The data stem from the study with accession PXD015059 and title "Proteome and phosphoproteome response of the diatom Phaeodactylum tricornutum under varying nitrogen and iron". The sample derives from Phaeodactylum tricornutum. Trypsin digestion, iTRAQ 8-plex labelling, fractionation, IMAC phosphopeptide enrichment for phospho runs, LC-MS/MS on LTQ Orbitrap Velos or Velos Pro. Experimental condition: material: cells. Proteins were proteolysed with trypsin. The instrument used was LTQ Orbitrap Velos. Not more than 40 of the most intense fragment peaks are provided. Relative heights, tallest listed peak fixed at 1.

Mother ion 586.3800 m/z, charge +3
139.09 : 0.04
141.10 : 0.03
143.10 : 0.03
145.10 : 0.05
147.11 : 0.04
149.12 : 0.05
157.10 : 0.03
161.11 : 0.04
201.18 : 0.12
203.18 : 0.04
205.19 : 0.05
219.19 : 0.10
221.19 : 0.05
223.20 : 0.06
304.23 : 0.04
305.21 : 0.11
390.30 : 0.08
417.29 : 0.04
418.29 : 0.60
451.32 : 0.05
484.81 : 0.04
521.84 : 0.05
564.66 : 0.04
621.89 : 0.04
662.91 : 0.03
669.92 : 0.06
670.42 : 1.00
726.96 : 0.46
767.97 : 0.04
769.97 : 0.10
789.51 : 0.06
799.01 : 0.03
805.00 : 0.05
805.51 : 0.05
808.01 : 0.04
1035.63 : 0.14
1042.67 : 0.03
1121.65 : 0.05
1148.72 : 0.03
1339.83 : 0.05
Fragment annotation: 451.32 (y1) | 789.51 (y4) | 1042.67 (y6) | 521.84 (y6^2) | 621.89 (y8^2) | 1339.83 (y9) | 670.42 (y9^2) | 418.29 (b1) | 484.81 (b6^2) | 390.30 (a1)
Top candidate: [+304.2054]-LPTVPRPQLK[+304.2054]
Reliability: very high
Mass error: -0.2 ppm; Bonds covered: 5 of 9; Precursor neutral mass: 1756.118 Da